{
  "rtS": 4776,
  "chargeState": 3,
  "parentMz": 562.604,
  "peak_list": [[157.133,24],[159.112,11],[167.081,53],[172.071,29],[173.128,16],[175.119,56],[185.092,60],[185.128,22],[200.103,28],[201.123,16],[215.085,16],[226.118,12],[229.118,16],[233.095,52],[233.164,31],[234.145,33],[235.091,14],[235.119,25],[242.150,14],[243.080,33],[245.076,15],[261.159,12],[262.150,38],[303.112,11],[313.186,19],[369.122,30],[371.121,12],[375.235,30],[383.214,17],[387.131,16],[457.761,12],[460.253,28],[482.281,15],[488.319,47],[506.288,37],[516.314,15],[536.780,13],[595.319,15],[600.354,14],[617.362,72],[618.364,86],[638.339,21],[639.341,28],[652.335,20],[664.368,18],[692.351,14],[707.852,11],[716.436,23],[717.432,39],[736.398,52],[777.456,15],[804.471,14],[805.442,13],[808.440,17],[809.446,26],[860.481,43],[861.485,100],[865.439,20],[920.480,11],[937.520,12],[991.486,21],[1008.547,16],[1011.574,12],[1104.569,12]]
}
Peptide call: NGMGAEDPHILMSVSK
Match probability: 90%
Modified residues: none
Molecular formula: C70H116N20O24S2
Monoisotopic mass: 1684.7913 Da
Bonds covered: 7 of 15
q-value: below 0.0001
Protein match: Beta-lactamase, putative (SPO3636, Q5LMC8)
Residues: 91-106
Fragment assignments: 234.145 [y2], 664.368 [y6], 777.456 [y7], 457.761 [y8(2+)], 1011.574 [y9], 506.288 [y9(2+)], 692.351 [y13(2+)], 172.071 [b2], 303.112 [b3]
Further peaks fit a co-eluting peptide: AALQAQIDAWHVAHR, 3+, precursor 562.96. Ions: 175.119 [y1], 383.214 [y3], 482.281 [y4], 991.486 [y8], 1104.569 [y9]

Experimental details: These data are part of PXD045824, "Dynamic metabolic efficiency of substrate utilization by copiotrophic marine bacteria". The study's record names Alteromonas macleodii and Ruegeria pomeroyi DSS-3. Sample details: strain: DSS-3; material: cells; medium: acetate. Protease for the digest: trypsin. The measurements were made on Orbitrap Fusion.